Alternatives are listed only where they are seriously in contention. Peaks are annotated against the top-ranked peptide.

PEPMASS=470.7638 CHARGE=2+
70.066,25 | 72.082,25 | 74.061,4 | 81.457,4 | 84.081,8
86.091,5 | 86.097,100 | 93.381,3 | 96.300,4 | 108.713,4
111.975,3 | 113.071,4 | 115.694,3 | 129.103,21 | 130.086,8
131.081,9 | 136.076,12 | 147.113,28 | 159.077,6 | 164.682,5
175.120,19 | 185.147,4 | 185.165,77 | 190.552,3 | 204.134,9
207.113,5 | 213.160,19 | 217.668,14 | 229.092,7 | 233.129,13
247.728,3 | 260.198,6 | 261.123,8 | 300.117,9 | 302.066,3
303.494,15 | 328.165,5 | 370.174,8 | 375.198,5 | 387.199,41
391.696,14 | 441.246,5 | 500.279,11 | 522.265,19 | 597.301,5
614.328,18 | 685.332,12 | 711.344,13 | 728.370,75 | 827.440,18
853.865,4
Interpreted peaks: y1 +R (175.120); y3 +PD (387.199); y4 +L (500.279); y5 +N (614.328); y6 +N (728.370); y7 +V (827.440); b2 +IV (213.160); b4 +NN (441.246); y3-NH3 (370.174); y5-NH3 (597.301); y6-NH3 (711.344); a2 (185.165); int NN (229.092); int VNN (328.165); imm. P (70.066); imm. V (72.082); imm. L/I (86.097)
Match: IVNNLPDR
Match probability: 0.99
Close rivals: none
Monoisotopic mass: 939.5138 Da
Cleavages seen: 6 of 7
Source protein: TBC1 domain family member 15 (Tbc1d15-17, Q9VPL5)
Position in protein: 327-334
Neutral mass: 939.513 Da

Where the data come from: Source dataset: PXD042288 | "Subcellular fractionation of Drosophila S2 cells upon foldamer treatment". Species: Drosophila melanogaster. The study examines how synthetic foldamers that mimic double-stranded DNA affect the chromatin-bound proteome, with a focus on interference with the origin recognition complex. Drosophila cells were grown with 10 µM foldamer or without foldamer for 48 h, then separated into subcellular fractions for proteomic comparison. The sample: material: cultured cells; medium: Schneider's Drosophila medium; time: 48 h. Proteolysis was carried out with trypsin. Peptides were fragmented with HCD and the spectra were recorded on Q Exactive HF.